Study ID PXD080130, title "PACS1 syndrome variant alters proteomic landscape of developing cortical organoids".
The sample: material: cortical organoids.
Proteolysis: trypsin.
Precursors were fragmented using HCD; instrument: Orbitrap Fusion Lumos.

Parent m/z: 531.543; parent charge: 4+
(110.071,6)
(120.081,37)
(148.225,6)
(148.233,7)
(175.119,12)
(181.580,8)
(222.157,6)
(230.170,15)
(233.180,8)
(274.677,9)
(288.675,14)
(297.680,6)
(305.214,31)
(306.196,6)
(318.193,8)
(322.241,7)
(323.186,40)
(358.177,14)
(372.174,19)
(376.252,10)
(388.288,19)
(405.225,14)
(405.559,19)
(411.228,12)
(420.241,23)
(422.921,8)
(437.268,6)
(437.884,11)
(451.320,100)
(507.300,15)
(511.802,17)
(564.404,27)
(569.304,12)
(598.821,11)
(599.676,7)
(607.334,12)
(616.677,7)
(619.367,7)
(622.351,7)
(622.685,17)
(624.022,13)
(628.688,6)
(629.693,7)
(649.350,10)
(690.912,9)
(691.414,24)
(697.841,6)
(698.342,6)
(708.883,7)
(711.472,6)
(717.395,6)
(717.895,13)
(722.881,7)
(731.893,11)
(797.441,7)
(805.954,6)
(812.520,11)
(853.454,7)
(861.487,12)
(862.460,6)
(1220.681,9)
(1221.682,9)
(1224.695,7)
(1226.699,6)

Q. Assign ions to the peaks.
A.
ion	m/z
y1	451.320
y2	564.404
y3	711.472
y4	812.520
y9(2+)	690.912
b1	420.241
b2(2+)	288.675
b3(2+)	372.174
b8(3+)	437.884
b3-H3PO4(2+)	323.186
b8-H3PO4(2+)	607.334
b9-H2O(2+)	697.841
int. PSRLD	569.304
imm F	120.081
tag ion	305.214
b9-H2O(2+) M+1	698.342

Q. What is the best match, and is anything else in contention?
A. [TMTpro]-DRS[Phospho]PSRLDTFLK[TMTpro]
Probability correct: 99%

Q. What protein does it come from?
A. Centrosomal protein of 135 kDa (CEP135, Q66GS9), residues 437 to 448.